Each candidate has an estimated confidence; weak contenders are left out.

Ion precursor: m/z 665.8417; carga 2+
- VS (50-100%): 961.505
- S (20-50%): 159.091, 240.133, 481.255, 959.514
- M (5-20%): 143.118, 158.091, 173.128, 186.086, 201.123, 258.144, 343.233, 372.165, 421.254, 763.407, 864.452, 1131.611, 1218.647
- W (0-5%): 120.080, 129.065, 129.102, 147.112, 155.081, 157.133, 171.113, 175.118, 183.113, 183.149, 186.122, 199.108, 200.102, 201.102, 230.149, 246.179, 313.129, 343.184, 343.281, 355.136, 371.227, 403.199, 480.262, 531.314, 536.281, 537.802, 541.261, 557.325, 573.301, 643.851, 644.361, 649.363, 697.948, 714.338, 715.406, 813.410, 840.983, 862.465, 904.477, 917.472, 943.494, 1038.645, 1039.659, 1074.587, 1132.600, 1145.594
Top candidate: NAWPFASPVDVK (prob. 0.99)
Formula: C63H91N15O17 | Calculated mass: 1329.6717 Da | Error: -2.2 ppm | Protein match: histone acetyltransferase (pcaf-1, Q9N3S7) | Protein positions: 667-678 | Organism: Caenorhabditis elegans | Measured neutral mass: 1329.669 Da | Residues the ladder does not order: N1-A2, F5-A6, P8-D10
Ion assignments:
120.080 → immonium F
129.102 → y1-H2O
147.112 → y1
158.091 → a2
159.091 → immonium W
186.086 → b2
246.179 → y2
355.136 → b3-NH3
372.165 → b3
403.199 → internal PFAS
480.262 → y9++
557.325 → y5
573.301 → y10++
644.361 → y6
862.465 → y8
959.514 → y9
1145.594 → y10

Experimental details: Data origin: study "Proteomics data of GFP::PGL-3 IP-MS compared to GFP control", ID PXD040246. Sample from Caenorhabditis elegans. Recorded for this sample: material: embryos; treatment: heat stress (26 °C); extract: GFP-Trap immunoprecipitation. Cleaved with trypsin. The instrument in this experiment was Orbitrap Exploris 480; ions were fragmented by HCD.